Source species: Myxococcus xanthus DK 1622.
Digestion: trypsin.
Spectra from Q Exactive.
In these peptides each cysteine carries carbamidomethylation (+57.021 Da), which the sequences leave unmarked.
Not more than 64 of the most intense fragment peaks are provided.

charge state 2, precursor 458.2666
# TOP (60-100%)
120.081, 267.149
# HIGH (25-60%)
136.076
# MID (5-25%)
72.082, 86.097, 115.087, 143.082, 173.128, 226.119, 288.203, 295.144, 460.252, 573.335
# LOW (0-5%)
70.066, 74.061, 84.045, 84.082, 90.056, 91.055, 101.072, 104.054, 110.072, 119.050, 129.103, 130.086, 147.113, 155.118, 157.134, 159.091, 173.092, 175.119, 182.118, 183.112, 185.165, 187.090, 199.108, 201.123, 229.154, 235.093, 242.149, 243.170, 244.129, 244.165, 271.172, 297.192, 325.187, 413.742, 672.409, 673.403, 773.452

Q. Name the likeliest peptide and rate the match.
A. AATVLGDLR
P(correct): 0.99

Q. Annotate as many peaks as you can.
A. 175.119 is y1 +R, 288.203 is y2 +L, 460.252 is y4 +GD, 573.335 is y5 +L, 672.409 is y6 +V, 773.452 is y7 +T, 143.082 is b2 +AA, 244.129 is b3 +T, 413.742 is y8-H2O++, 226.119 is b3-H2O, 325.187 is b4-H2O, 115.087 is a2, 72.082 is imm. V, 74.061 is imm. T, 86.097 is imm. L/I

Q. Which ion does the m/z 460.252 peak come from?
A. You are looking at y4 at m/z 460.252, which corresponds to the last 4 residues (GDLR), charge 1+.

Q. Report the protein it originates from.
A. PBS lyase HEAT-like repeat protein (MXAN_1397, Q1DCG9), residues 257 to 265.